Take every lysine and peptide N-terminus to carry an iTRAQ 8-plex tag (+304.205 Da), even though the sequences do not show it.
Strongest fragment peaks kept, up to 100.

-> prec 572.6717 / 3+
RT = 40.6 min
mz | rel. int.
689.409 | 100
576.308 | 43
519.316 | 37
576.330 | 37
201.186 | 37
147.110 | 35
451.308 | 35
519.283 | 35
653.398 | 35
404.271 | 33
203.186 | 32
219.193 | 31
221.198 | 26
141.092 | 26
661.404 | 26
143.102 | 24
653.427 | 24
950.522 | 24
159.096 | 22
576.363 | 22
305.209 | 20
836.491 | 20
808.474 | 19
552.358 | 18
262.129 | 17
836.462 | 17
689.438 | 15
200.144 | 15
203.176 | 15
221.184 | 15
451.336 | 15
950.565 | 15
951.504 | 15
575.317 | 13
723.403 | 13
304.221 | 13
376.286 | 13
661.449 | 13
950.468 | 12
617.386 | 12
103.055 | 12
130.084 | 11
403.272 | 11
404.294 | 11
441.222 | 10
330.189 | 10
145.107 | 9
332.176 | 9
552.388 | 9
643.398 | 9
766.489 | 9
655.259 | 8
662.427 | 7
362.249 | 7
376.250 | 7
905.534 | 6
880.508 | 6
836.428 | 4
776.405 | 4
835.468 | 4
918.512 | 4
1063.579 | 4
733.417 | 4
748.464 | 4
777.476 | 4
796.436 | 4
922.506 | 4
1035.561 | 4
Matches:
- VDGIFNITTK - 99%
Modified residues: only the fixed ones | Theoretical neutral mass: 1715.0079 Da | Bonds covered: 9 of 9 | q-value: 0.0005 | Protein: Small ribosomal subunit protein eS1 (rps3ae, A0A097QVS8) | Species: Thermococcus eurythermalis
Peaks accounted for: 451.308 is y1, 552.358 is y2, 653.427 is y3, 766.489 is y4, 880.508 is y5, 404.271 is b1, 519.316 is b2, 576.330 is b3, 689.409 is b4, 836.491 is b5, 950.522 is b6, 1063.579 is b7, 748.464 is y4-H2O, 376.286 is a1, 661.404 is a4, 808.474 is a5, 305.209 is tag ion

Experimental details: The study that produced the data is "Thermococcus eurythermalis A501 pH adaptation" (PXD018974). Species sampled: Thermococcus eurythermalis. Experimental condition: strain: A501; material: cells; medium: Thermococcales rich medium; time: mid-exponential phase; mixed conditions: pH 4, pH 7 (control), pH 9; genome: CP008887-CP008888. Enzyme used for proteolysis: trypsin. The instrument in this experiment was TripleTOF 5600.